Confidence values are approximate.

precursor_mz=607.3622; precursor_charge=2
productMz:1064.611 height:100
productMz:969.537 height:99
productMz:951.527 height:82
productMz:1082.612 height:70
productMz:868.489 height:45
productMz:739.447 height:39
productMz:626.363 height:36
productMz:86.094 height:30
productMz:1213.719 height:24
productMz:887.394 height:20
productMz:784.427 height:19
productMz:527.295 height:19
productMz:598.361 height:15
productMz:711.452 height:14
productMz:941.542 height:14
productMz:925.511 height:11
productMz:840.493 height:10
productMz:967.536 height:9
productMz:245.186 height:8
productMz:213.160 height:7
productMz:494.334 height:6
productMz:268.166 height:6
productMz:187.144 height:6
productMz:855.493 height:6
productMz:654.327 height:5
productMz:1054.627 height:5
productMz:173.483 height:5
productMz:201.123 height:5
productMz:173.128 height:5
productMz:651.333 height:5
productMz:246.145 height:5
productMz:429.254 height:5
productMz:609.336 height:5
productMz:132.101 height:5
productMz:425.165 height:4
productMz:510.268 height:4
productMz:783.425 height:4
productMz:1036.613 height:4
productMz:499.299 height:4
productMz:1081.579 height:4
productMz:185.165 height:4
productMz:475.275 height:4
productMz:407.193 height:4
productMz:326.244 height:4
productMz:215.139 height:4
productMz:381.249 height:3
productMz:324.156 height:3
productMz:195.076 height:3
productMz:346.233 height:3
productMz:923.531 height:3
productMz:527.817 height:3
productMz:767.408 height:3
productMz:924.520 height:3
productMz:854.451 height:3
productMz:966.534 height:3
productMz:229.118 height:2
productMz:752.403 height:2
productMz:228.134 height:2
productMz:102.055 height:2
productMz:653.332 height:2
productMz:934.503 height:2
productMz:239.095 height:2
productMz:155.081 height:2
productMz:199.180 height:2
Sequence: RLQEVIETLL (very high, 99%)
Modifications: none; Molecular formula: C54H96N14O17; Monoisotopic mass: 1212.7078 Da; Error: +1.7 ppm; Share of listed intensity explained: 79%; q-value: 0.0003; Species: Homo sapiens; Neutral mass: 1212.710 Da; Stretches of unproven order: R1-E4
Assignments:
132.101	y1
245.186	y2
346.233	y3
475.275	y4
527.295	b4
626.363	b5
739.447	b6
868.489	b7
969.537	b8
1082.612	b9
510.268	b4-NH3
609.336	b5-NH3
951.527	b8-H2O
1064.611	b9-H2O
499.299	a4
711.452	a6
840.493	a7
941.542	a8
1054.627	a9
598.361	p-H2O^2+
1213.719	p
185.165	internal-VI-CO
187.144	internal-TL-CO
201.123	internal-EV-CO
213.160	internal-VI
215.139	internal-TL
229.118	internal-EV
86.094	imm. L/I
102.055	imm. E

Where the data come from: Organism(s): Homo sapiens. Sample conditions: run type: fraction series; strain: SK-N-MC expressing HLA-A*02:01; material: cells; health: Ewing sarcoma; treatment: untreated; extract: HLA class I peptides (bb7.2 immunoprecipitation); fraction: 10. Sample preparation did not include digestion with a protease. Note that the instrument was Orbitrap Fusion.